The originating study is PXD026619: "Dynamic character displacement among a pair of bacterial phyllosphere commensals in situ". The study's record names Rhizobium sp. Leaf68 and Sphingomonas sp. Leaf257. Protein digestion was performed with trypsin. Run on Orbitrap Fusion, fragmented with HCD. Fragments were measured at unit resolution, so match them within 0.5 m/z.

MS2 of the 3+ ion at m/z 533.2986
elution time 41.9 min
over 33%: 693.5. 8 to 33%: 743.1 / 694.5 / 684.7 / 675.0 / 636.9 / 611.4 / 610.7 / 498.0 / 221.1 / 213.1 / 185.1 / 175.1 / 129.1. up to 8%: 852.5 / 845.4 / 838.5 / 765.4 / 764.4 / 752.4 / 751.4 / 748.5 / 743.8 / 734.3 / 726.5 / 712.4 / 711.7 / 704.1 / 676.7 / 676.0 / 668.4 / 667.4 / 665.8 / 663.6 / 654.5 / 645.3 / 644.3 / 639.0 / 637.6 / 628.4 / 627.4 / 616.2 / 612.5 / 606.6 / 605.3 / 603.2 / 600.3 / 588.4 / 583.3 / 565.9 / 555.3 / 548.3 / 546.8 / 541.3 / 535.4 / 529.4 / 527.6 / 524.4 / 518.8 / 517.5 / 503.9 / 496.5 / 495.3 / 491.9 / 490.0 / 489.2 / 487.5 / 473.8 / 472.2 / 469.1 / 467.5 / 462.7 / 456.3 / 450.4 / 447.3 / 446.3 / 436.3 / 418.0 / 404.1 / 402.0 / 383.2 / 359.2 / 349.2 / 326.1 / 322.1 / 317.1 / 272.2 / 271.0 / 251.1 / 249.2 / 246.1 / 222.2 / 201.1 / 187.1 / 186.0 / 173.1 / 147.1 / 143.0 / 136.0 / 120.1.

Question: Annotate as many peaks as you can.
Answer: 175.1 = y1 +R, 317.1 = y3 +AA, 404.1 = y4 +S, 541.3 = y5 +H, 751.4 = y7 +PL, 498.0 = y9++ +RS, 636.9 = y11++ +YD, 693.5 = y12++ +L, 743.1 = y13++ +V, 213.1 = b2 +IV, 185.1 = a2, 684.7 = y12-H2O++ or y12-NH3++, 136.0 = Y immonium

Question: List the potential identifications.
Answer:
1. IVLYDRSPLHSAAR	very strong, 99%

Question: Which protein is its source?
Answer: Sulfurtransferase (N4G62_08680, A0ABU5LQ85, Sphingomonas sanguinis), residues 88 to 101; it is shared, with other genes numbering 1.